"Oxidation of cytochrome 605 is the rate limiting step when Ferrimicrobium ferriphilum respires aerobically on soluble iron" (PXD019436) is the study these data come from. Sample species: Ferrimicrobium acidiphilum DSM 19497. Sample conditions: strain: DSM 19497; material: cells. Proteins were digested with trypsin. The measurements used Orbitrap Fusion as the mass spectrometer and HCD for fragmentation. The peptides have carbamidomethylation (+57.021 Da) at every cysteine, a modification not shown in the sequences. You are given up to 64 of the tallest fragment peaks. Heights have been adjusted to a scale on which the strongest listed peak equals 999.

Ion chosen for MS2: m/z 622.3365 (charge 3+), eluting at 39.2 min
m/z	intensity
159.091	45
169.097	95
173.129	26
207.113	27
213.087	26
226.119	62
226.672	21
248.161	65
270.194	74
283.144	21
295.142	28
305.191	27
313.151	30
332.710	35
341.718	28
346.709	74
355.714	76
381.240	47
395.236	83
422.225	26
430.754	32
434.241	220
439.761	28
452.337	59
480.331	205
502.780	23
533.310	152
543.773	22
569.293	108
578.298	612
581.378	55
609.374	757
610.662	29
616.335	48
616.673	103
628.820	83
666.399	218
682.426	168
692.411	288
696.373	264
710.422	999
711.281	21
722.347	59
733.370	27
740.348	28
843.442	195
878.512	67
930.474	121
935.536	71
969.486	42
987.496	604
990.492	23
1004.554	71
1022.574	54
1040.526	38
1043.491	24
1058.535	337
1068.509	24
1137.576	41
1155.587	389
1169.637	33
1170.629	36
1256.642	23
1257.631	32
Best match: RIPIETPAGSFYVWTK - secure
Modified residues: none
Formula: C89H133N21O23
Theoretical neutral mass: 1863.9883 Da
Explained intensity: 90%
Bond coverage: 12 of 15
Source protein: Proline iminopeptidase (fpaP, A0A0D8FUQ1)
Position in protein: 23-38
Measured neutral mass: 1863.988 Da
Ions assigned:
159.091,imm W
169.097,internal PA
226.119,internal PAG
248.161,y(2)
270.194,b(2)
305.191,b(5)++
313.151,internal PAGS
346.709,b(6)-H2O++
355.714,b(6)++
395.236,b(7)-H2O++
422.225,y(6)++
430.754,b(8)-H2O++
434.241,y(3)
439.761,b(8)++
452.337,a(4)
480.331,b(4)
502.780,b(10)-H2O++
533.310,y(4)
569.293,y(10)-H2O++
578.298,y(10)++
581.378,a(5)
609.374,b(5)
616.335,precursor-H2O+++
616.673,precursor-H2O+++ M+1
628.820,y(11)++
682.426,a(6)
692.411,b(6)-H2O
696.373,y(5)
710.422,b(6)
843.442,y(6)
878.512,b(8)
930.474,y(7)
935.536,b(9)
969.486,y(8)-H2O
987.496,y(8)
1004.554,b(10)-H2O
1022.574,b(10)
1040.526,y(9)-H2O
1058.535,y(9)
1137.576,y(10)-H2O
1155.587,y(10)
1169.637,b(11)
1256.642,y(11)